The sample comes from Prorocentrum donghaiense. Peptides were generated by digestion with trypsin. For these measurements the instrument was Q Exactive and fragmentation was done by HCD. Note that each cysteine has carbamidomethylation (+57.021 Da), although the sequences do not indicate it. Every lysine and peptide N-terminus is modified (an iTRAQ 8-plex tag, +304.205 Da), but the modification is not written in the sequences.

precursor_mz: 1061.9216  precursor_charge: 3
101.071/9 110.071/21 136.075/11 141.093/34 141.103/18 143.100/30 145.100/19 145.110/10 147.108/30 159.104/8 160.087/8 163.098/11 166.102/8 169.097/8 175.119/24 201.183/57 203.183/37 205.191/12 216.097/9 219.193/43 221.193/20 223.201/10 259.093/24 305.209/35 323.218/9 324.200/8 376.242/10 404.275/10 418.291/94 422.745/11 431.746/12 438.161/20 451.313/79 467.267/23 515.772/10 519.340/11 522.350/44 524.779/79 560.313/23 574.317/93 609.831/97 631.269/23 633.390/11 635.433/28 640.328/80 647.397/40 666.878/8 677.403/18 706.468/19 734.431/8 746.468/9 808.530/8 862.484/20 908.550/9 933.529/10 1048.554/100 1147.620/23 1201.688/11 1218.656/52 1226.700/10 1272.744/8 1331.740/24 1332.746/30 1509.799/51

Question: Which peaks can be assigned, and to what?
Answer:
451.31,y1 +K
522.35,y2 +A
635.43,y3 +I
706.47,y4 +A
908.55,y6 +TT
1226.70,y9 +GNF
1509.80,y12 +PAD
418.29,b1 +I
519.34,b2 +T
647.40,b4 +GA
734.43,b5 +S
862.48,b6 +Q
933.53,b7 +A
1048.55,b8 +D
1147.62,b9 +V
1218.66,b10 +A
1331.74,b11 +L
216.10,internal GAS
101.07,immonium Q
305.21,cleaved tag
1332.75,b11 isotope

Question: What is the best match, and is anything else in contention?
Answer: ITGASQADVALIMVPADGNFTTAIAK
Conf.: 99%

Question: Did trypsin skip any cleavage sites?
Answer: None.

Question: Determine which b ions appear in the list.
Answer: b1, b2, b4, b5, b6, b7, b8, b9, b10 and b11.

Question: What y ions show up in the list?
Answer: y1, y2, y3, y4, y6, y9 and y12.

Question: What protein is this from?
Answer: Tr-type G domain-containing protein (PCOR1329_LOCUS42664, A0ABN9TWG1, Prorocentrum cordatum), residues 590 to 615; number of other genes with the same peptide: 12.